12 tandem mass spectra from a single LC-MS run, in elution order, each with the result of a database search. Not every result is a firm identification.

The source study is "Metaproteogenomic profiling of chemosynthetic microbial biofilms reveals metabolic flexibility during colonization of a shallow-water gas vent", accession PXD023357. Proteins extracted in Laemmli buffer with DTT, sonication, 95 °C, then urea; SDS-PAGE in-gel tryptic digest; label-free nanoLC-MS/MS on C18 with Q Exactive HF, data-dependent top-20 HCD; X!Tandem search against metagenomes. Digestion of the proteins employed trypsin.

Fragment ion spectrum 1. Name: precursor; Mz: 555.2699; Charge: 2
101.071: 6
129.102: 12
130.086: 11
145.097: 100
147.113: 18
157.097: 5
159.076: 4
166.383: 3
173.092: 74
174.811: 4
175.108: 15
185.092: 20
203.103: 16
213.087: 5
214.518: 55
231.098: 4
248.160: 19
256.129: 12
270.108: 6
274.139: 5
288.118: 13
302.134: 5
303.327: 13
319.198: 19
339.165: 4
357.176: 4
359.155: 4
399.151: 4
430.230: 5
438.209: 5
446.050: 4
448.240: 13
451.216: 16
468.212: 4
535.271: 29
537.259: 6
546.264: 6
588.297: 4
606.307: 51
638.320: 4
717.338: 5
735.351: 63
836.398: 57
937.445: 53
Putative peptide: TATTEAST(+27.99)ATK, probability 90%
Order not shown by the fragments: T1-A2
Explained peaks:
147.113	y1
248.160	y2
319.198	y3
448.240	y4
535.271	y5
606.307	y6
735.351	y7
836.398	y8
937.445	y9
173.092	b2
274.139	b3
129.102	y1-18
130.086	y1-17
430.230	y4-18
588.297	y6-18
717.338	y7-18
256.129	b3-18
357.176	b4-18
145.097	a2
546.264	precursor-18(2+)
159.076	int AS
175.108	int TT-28
185.092	int TT-18
203.103	int TT
213.087	int TE-18
231.098	int TE
270.108	int EAS-18
288.118	int EAS
302.134	int TEA
359.155	int AST(+27.99)A

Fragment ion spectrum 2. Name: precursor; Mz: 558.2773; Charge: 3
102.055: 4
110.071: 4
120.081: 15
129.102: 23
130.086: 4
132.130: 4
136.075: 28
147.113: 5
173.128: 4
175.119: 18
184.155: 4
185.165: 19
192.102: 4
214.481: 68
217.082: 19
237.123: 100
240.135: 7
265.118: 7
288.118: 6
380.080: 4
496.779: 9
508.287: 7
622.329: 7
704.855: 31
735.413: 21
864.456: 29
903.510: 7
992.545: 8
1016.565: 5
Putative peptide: TYSQ(+0.98)AEKELNAYVR, probability 90%
Order not shown by the fragments: T1-Y2, S3-E6, A11-V13
Explained peaks:
175.119	y1
508.287	y4
622.329	y5
735.413	y6
864.456	y7
992.545	y8
496.779	y8(2+)
704.855	y12(2+)
265.118	b2
237.123	a2
217.082	int SQ(+0.98)
288.118	int SQ(+0.98)A
102.055	imm(E)
136.075	imm(Y)

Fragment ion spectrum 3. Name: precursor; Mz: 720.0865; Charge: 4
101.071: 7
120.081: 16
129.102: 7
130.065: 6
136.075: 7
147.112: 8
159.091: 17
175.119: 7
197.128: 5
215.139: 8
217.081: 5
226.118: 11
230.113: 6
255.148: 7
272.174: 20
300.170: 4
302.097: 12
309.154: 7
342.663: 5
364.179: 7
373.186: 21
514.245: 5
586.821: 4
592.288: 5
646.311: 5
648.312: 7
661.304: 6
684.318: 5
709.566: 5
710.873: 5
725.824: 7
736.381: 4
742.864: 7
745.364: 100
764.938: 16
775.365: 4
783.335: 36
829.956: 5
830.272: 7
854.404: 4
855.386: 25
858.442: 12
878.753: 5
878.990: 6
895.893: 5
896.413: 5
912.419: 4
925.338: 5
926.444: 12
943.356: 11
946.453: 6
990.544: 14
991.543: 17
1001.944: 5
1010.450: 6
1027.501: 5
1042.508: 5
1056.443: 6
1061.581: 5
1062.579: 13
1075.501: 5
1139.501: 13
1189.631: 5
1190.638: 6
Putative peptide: ARS(+27.99)GHFM(+15.99)ETFIEDPQTQLPGTSMPR, probability 35% / other, probability 65%
Explained peaks:
175.119	y1
272.174	y2
648.312	y6
745.364	y7
373.186	y7(2+)
858.442	y8
684.318	b6
342.663	b6(2+)
661.304	b11(2+)
725.824	b12(2+)
783.335	b13(2+)
895.893	b15(2+)
1010.450	b17(2+)
255.148	y2-17
364.179	y7-18(2+)
1001.944	b17-17(2+)
226.118	int PQ
230.113	int QT
101.071	imm(Q)
120.081	imm(F)

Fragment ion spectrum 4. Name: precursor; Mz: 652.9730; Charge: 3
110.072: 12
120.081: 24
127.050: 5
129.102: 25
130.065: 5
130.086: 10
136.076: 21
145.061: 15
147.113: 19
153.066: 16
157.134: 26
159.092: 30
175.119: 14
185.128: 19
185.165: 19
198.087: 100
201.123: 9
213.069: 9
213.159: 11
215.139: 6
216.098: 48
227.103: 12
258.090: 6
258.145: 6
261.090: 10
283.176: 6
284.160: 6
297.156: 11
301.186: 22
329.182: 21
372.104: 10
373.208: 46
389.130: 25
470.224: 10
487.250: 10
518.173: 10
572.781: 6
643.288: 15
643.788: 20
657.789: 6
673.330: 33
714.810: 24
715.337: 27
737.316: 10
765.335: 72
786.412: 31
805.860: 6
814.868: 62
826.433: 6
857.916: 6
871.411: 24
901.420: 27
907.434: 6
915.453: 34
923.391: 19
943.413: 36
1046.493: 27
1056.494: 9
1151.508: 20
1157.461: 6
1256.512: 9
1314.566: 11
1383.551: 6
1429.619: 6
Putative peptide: GSALVTNYDIWNNNPEK plus a sodium ion in place of a proton (+21.982 Da), site not determined, probability 90%
Explained peaks:
147.113	y1
373.208	y3
487.250	y4
715.337	y6
901.420	y7
1151.508	y9
1314.566	y10
657.789	y10(2+)
714.810	y11(2+)
765.335	y12(2+)
814.868	y13(2+)
871.411	y14(2+)
145.061	b2
216.098	b3
329.182	b4
943.413	b9
1056.494	b10
129.102	y1-18
130.086	y1-17
258.145	y2-18
470.224	y4-17
805.860	y13-18(2+)
127.050	b2-18
198.087	b3-18
301.186	a4
157.134	int AL-28
185.128	int AL
185.165	int LV-28
201.123	int VT
213.159	int LV
227.103	int PE
136.076	imm(Y)
159.092	imm(W)

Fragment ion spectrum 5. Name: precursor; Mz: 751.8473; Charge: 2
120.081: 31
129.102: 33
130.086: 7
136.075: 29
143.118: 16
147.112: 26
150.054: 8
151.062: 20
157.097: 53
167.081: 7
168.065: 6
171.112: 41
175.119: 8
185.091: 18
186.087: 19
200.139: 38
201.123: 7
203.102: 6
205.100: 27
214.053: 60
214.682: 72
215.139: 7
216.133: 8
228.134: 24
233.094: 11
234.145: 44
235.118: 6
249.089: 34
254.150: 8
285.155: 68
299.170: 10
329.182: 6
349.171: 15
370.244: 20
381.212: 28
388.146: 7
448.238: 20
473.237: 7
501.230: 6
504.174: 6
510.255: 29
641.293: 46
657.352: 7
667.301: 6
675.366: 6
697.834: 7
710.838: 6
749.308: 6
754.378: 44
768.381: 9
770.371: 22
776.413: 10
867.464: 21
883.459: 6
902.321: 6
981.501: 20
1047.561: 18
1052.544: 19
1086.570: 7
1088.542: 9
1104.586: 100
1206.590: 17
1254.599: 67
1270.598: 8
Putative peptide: no peptide assigned

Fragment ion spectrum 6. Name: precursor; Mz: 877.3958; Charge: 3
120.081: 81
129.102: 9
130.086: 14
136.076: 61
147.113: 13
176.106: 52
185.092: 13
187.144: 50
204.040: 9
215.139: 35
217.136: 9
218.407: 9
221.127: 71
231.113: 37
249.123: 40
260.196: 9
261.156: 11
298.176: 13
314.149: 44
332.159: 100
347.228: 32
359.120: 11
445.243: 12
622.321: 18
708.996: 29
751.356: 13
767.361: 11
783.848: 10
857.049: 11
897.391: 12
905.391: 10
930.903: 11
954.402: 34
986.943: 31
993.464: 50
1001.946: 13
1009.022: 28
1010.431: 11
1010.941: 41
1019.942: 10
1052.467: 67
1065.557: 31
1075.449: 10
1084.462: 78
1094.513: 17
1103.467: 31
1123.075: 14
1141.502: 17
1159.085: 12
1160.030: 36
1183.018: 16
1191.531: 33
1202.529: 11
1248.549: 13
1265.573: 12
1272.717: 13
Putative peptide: FTTIM(+15.99)LDNEVYGNTGGQESGMSIK plus a sodium ion in place of a proton (+21.982 Da), site not determined, probability 90%
Explained peaks:
147.113	y1
260.196	y2
347.228	y3
622.321	y6
751.356	y7
993.464	y10
1094.513	y11
1265.573	y13
954.402	y18(2+)
1010.941	y19(2+)
1084.462	y20(2+)
1191.531	y22(2+)
249.123	b2
1103.467	b9
1202.529	b10
129.102	y1-18
130.086	y1-17
1248.549	y13-17
1001.946	y19-18(2+)
1052.467	y20-64(2+)
1075.449	y20-18(2+)
1183.018	y22-17(2+)
231.113	b2-18
332.159	b3-18
445.243	b4-18
221.127	a2
187.144	int TI-28
215.139	int TI
120.081	imm(F)
136.076	imm(Y)

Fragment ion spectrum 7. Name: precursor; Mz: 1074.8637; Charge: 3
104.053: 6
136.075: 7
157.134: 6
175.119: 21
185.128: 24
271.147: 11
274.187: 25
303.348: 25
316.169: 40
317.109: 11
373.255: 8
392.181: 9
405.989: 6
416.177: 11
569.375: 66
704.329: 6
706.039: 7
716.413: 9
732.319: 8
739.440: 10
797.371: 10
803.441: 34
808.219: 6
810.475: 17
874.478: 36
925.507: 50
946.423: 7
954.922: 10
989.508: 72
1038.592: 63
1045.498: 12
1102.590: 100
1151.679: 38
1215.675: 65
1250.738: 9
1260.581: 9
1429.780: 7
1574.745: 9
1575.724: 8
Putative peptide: LAMVD(+14.02)SDKGQSNFNASNDVIIDASM(+15.99)PVVVR, probability 25% / LAMVDSD(+14.02)KGQSNFNASNDVIIDASM(+15.99)PVVVR, probability 25% / LAMVDSDKGQSNFNASND(+14.02)VIIDASM(+15.99)PVVVR, probability 20% / LAMVDSDK(+14.02)GQSNFNASNDVIIDASM(+15.99)PVVVR, probability 15% / other, probability 15%
Explained peaks under the best match:
175.119	y1
274.187	y2
373.255	y3
569.375	y5
716.413	y6
803.441	y7
874.478	y8
989.508	y9
1102.590	y10
1215.675	y11
1429.780	y13
185.128	b2
316.169	b3
1260.581	b12
704.329	b13(2+)
954.922	b18(2+)
739.440	y7-64
925.507	y9-64
1038.592	y10-64
1151.679	y11-64
1250.738	y12-64
157.134	a2
317.109	int SND
416.177	int SNDV
104.053	imm(M)

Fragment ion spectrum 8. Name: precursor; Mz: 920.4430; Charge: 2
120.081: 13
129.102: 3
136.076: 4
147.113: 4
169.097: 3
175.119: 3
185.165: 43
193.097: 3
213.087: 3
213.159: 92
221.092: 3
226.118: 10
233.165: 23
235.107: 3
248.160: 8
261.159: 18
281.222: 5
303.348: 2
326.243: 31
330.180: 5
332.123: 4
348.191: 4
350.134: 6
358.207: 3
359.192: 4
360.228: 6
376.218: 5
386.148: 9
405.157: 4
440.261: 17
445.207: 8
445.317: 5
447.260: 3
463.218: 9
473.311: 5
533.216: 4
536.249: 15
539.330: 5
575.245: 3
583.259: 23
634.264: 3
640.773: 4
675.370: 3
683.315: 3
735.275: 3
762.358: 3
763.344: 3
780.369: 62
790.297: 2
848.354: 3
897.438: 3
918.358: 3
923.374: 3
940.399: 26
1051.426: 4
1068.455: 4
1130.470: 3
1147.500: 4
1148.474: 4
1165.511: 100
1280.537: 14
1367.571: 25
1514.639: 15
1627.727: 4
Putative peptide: not identified

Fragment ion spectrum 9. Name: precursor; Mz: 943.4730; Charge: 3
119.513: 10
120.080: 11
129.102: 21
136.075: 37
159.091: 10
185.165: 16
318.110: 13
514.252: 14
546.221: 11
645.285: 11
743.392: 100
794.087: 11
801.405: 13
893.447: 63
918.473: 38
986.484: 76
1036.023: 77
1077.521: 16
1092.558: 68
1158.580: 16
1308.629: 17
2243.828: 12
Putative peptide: VLDDAMIVWGQN(+0.98)GEALRPEQGYPIR, probability 90%
Order not shown by the fragments: V1-L2, D3-A5, G10-N12, G13-R25
Explained peaks:
743.392	y13(2+)
893.447	y16(2+)
986.484	y17(2+)
1036.023	y18(2+)
1092.558	y19(2+)
1308.629	y23(2+)
514.252	b5
645.285	b6
185.165	a2
318.110	int DAM
136.075	imm(Y)
159.091	imm(W)

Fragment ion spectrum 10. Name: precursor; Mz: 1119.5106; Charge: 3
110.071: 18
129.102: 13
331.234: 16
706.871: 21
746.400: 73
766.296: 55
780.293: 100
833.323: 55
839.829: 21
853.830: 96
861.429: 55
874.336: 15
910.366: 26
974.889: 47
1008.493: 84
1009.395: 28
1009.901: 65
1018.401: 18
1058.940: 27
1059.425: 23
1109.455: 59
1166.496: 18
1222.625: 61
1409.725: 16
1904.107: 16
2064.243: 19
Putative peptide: MGNEYTHPDDFDHFIESVTLFN(+0.98)GETQLAK, probability 90%
Order not shown by the fragments: M1-H7, P8-H13, T19-L20, G23-Q26, L27-K29
Explained peaks:
331.234	y3
746.400	y7
861.429	y8
1008.493	y9
1222.625	y11
833.323	b7
780.293	b13(2+)
853.830	b14(2+)
910.366	b15(2+)
974.889	b16(2+)
1018.401	b17(2+)
129.102	y1-18
1009.395	b17-18(2+)
1009.901	b17-17(2+)
1058.940	b18-18(2+)
1059.425	b18-17(2+)
1109.455	b19-18(2+)
1166.496	b20-17(2+)
110.071	imm(H)

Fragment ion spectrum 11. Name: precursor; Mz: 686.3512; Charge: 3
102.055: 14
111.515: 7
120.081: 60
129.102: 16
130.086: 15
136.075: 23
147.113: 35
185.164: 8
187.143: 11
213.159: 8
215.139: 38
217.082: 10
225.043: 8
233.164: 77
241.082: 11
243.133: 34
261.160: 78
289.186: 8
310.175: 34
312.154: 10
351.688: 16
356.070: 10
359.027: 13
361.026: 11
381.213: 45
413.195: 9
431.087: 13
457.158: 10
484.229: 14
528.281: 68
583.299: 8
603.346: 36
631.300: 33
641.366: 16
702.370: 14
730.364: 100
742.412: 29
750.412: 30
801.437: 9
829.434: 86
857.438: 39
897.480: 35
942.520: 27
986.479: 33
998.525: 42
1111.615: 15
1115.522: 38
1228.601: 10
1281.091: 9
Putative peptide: no reliable match

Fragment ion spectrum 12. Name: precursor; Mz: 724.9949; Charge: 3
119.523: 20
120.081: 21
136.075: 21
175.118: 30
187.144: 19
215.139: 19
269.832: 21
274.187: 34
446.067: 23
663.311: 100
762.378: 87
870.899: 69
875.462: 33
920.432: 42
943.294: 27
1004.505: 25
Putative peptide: ADM(+15.99)VDDEELLELVEMEVR with a sodium ion in place of a proton (+21.982 Da) (unlocalised), probability 90%
Explained peaks:
175.118	y1
274.187	y2
663.311	y5
762.378	y6
875.462	y7
1004.505	y8
870.899	y14(2+)
920.432	y15(2+)
943.294	b8